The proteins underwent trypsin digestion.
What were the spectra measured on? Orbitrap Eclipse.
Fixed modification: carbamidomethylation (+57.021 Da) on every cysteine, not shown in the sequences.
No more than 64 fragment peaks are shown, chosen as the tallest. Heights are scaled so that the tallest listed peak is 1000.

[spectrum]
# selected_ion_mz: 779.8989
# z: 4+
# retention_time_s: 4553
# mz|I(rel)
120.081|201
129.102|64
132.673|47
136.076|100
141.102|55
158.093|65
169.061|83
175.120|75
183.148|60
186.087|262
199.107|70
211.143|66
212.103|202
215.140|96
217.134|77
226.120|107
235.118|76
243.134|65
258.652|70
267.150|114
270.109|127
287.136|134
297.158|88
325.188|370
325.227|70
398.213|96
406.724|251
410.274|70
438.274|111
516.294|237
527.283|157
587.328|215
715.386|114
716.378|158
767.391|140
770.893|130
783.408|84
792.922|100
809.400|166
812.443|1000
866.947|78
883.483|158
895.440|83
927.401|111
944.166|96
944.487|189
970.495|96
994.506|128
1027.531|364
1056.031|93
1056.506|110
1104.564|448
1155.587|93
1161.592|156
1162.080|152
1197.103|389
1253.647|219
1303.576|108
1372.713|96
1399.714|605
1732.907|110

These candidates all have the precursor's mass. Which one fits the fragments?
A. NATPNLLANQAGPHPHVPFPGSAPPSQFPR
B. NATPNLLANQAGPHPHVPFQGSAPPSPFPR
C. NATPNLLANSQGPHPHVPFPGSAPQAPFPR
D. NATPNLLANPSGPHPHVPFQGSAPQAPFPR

NATPNLLANPSGPHPHVPFQGSAPQAPFPR, listed as D. Matched b and y ions per candidate: 11 for A, 13 for B, 18 for C and 23 for D.

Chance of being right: 99%
Ion assignments: 120.08 -> F immonium; 158.09 -> a2; 169.06 -> b2-NH3; 175.12 -> y1; 186.09 -> b2; 199.11 -> int(TP); 212.10 -> int(PN); 226.12 -> int(PQ); 235.12 -> int(PH); 258.65 -> y4++; 270.11 -> b3-NH3; 287.14 -> b3; 297.16 -> int(APQ); 325.19 -> int(PNL); 398.21 -> y7-NH3++; 406.72 -> y7++; 438.27 -> int(PNLL); 516.29 -> y4; 587.33 -> y5; 715.39 -> y6; 716.38 -> b21+++; 812.44 -> y7; 866.95 -> y16++; 883.48 -> y8; 944.17 -> y27+++; 970.50 -> y9; 1027.53 -> y10; 1056.03 -> y20++; 1104.56 -> y21++; 1155.59 -> y11; 1161.59 -> y22++; 1197.10 -> y23++; 1253.65 -> y24++; 1399.71 -> y13; 1732.91 -> y16